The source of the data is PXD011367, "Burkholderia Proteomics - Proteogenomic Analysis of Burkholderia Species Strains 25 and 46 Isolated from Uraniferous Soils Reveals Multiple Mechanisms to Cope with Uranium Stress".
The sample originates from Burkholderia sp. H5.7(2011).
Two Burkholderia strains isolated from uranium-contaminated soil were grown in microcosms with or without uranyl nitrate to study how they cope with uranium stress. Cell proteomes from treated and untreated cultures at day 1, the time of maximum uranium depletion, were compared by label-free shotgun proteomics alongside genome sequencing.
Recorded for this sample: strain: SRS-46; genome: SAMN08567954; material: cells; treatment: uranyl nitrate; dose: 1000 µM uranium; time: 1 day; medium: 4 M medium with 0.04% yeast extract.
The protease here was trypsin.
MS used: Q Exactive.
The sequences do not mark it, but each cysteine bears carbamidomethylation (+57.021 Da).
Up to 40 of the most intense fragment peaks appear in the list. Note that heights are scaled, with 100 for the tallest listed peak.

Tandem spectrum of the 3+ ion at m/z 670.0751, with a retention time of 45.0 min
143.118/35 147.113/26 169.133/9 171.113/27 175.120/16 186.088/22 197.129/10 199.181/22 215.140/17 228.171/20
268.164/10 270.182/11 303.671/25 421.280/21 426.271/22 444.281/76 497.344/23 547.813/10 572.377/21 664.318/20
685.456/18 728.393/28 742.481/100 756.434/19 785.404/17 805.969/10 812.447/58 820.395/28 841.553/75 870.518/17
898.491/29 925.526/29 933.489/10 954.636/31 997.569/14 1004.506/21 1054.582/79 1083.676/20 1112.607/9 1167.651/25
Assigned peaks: 147.113 y1 +K; 444.281 y4 +PTV; 572.377 y5 +K; 685.456 y6 +I; 742.481 y7 +G; 841.553 y8 +V; 421.280 y8^2; 954.636 y9 +I; 1083.676 y10 +E; 756.434 y14^2; 805.969 y15^2 +V; 171.113 b2 +GI; 270.182 b3 +V; 497.344 b5 +KV; 812.447 b8 +GEE; 925.526 b9 +I; 1054.582 b10 +E; 1167.651 b11 +I; 228.171 y2-18; 426.271 y4-18; 143.118 a2
Best hit: GIVKVGEEIEIVGIKPTVK, 99%
Chemical formula: C92H162N22O27
Calculated mass: 2007.1980 Da
Precursor error: +2.7 ppm
Intensity explained: 69%
Bonds covered: 13 of 18
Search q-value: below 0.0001
Measured neutral mass: 2007.203 Da
Residues whose order the peaks leave open: G1-I2, G6-E8, P16-V18